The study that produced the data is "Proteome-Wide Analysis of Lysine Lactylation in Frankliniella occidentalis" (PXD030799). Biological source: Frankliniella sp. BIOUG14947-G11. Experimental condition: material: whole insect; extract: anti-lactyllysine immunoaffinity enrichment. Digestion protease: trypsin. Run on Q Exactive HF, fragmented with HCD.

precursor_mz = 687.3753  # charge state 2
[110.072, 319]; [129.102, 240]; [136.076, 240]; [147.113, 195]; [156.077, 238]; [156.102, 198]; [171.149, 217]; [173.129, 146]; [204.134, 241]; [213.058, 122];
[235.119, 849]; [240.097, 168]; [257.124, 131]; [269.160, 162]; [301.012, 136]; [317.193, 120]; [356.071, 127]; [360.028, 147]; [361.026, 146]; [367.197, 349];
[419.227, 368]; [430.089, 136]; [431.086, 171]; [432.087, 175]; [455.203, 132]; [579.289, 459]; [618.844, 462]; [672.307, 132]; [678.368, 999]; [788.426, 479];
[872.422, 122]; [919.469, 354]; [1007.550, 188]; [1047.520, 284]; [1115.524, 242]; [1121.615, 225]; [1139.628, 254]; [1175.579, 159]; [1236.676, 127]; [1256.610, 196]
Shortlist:
#1 HPTK(lac)TLSGIYGK (medium, 75%)
Explained peaks: 110.072 imm. H; 129.102 y1-H2O; 136.076 imm. Y; 147.113 y1; 204.134 y2; 235.119 b2; 367.197 y3; 419.227 b7^2; 618.844 y11^2; 678.368 precursor-H2O^2; 1007.550 b9; 1121.615 y10-H2O; 1139.628 y10; 1236.676 y11